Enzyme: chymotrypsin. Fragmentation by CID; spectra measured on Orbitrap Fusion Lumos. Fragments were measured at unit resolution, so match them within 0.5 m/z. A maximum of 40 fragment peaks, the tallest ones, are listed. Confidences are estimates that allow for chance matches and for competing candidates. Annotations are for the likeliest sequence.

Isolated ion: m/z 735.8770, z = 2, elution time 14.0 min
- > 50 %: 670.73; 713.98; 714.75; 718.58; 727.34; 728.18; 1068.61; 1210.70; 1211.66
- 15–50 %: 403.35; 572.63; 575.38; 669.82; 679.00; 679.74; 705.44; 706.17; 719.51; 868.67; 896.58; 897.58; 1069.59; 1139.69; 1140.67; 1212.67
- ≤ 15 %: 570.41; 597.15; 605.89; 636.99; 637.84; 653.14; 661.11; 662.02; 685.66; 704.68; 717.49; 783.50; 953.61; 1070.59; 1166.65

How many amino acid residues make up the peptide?
The peptide has 14 residues.

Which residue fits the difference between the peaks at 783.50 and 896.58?
Gap 113.08: leucine or isoleucine (L/I), residue mass 113.08.

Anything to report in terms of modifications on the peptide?
Nope.

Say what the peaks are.
403.35 [y4], 570.41 [b11^2], 572.63 [y11^2], 575.38 [y6], 605.89 [b12^2], 636.99 [y12^2], 685.66 [y13^2], 727.34 [parent-18^2], 783.50 [b7], 896.58 [b8], 897.58 [b8 13C], 953.61 [b9], 1068.61 [b10], 1069.59 [b10 13C], 1139.69 [b11], 1140.67 [b11 13C], 1210.70 [b12], 1211.66 [b12 13C]

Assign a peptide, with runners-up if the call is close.
TPEGERLIGDAAKN, near certain

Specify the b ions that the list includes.
b7, b8, b9, b10, b11 and b12.

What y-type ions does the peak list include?
y4, y6, y11, y12 and y13.

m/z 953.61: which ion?
m/z 953.61 is assigned as b9, that is, the first 9 residues (TPEGERLIG), charge 1+.

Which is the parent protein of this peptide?
Endoplasmic reticulum chaperone BiP (HSPA5, P11021), residues 69 to 82.